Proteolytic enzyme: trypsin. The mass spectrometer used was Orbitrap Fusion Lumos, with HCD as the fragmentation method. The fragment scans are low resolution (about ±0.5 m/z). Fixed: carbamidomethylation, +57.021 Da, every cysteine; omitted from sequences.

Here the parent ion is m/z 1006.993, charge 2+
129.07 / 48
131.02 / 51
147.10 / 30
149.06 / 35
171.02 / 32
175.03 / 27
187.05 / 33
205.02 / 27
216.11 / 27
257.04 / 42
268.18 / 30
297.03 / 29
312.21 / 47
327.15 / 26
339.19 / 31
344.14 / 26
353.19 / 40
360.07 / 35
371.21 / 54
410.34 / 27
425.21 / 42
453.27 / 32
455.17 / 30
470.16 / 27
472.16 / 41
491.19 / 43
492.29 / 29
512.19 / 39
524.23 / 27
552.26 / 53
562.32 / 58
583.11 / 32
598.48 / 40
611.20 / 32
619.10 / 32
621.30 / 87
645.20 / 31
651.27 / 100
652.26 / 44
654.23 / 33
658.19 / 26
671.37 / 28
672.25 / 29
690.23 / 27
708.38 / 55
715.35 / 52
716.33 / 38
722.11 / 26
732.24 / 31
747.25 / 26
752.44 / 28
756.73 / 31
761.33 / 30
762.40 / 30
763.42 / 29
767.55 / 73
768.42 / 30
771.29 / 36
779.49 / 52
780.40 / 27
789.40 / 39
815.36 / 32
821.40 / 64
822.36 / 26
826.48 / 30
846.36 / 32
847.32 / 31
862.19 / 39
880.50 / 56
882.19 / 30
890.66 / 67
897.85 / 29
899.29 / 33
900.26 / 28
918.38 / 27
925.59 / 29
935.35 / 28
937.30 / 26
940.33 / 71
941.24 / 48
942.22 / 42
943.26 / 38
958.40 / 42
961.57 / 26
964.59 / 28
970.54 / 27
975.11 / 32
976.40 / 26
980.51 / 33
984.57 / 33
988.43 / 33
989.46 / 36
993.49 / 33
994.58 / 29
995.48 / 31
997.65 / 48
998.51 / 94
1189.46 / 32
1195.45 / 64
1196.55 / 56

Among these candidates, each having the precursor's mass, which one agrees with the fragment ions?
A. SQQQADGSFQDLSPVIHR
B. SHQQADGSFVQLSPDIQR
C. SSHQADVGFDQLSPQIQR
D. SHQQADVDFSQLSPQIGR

Choice A, SQQQADGSFQDLSPVIHR. Per candidate, the matched b and y ions number 14 for A, 6 for B, 3 for C and 5 for D.

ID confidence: secure, 99%
Fragment assignments: y1 = 175.03; b2 = 216.11; y2 = 312.21; b3-NH3 = 327.15; b3 = 344.14; y3 = 425.21; b4-NH3 = 455.17; b4 = 472.16; y4 = 524.23; y5 = 621.30; b6 = 658.19; y6 = 708.38; b7 = 715.35; y7 = 821.40; y7 isotope = 822.36; y8-H2O = 918.38